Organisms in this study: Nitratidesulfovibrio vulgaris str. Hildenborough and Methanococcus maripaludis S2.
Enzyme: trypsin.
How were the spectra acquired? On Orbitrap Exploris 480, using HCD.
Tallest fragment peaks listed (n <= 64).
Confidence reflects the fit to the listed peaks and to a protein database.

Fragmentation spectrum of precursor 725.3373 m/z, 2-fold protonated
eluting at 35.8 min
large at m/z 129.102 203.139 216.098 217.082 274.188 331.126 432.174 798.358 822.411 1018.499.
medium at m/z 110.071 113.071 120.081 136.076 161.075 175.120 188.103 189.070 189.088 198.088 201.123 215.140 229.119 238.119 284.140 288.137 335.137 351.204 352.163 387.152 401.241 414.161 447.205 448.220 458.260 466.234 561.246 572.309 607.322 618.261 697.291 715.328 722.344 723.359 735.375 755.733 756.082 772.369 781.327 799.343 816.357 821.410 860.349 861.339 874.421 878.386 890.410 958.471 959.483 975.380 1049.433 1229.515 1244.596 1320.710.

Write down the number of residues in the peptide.
A total of 13 residues.

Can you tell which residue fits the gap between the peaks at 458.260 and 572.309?
Peak-to-peak difference 114.049; matches asparagine (N), residue mass 114.043.

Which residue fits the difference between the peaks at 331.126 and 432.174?
Between the peaks lies a gap of 101.048, matching threonine (T), for which the residue mass is 101.048.

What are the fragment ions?
y2 203.139
y4 401.241
y5 458.260
y6 572.309
y7 735.375
y9 1018.499
b2 217.082
b3 331.126
b4 432.174
b9 1049.433
b4-H2O 414.161
b6-H2O 697.291
b7-H2O 860.349
b7-NH3 861.339
b8-NH3 975.380
b11-H2O 1229.515
a2 189.088
int. YNG 335.137
int. PWY 447.205
int. PWYN 561.246
immonium Y 136.076

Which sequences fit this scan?
  SENTPWYNGPTLA, 99%

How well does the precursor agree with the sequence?
The m/z should be 725.3359 in theory, so the error is +2.0 ppm.

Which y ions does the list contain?
y2, y4, y5, y6, y7 and y9.